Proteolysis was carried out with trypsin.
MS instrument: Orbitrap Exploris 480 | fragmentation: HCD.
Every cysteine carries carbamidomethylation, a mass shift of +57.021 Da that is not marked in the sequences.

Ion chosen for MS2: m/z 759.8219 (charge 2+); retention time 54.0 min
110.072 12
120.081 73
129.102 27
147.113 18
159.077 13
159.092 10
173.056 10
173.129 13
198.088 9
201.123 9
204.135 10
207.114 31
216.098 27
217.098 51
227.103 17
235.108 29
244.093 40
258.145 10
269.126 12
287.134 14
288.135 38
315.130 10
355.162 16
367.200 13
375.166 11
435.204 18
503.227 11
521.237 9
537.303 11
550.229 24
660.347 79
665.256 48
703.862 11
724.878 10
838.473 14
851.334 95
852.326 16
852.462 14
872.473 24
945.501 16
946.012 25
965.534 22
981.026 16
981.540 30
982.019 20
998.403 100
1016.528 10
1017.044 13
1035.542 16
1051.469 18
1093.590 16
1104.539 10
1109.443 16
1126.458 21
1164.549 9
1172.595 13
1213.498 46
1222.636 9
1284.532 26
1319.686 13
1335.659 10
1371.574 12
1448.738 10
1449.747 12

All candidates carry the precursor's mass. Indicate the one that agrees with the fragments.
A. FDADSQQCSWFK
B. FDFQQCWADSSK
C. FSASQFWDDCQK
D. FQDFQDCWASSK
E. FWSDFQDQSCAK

Pick C, FSASQFWDDCQK.

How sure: firm, 99%
Ions assigned: 147.113 [y1], 435.204 [y3], 550.229 [y4], 665.256 [y5], 851.334 [y6], 998.403 [y7], 1126.458 [y8], 1213.498 [y9], 1284.532 [y10], 1371.574 [y11], 235.108 [b2], 521.237 [b5], 129.102 [y1-18], 258.145 [y2-17], 1109.443 [y8-17], 217.098 [b2-18], 288.135 [b3-18], 375.166 [b4-18], 503.227 [b5-18], 207.114 [a2], 159.077 [int. SA], 198.088 [int. SQ-18], 216.098 [int. SQ], 269.126 [int. ASQ-18], 287.134 [int. ASQ], 120.081 [immonium F], 159.092 [immonium W]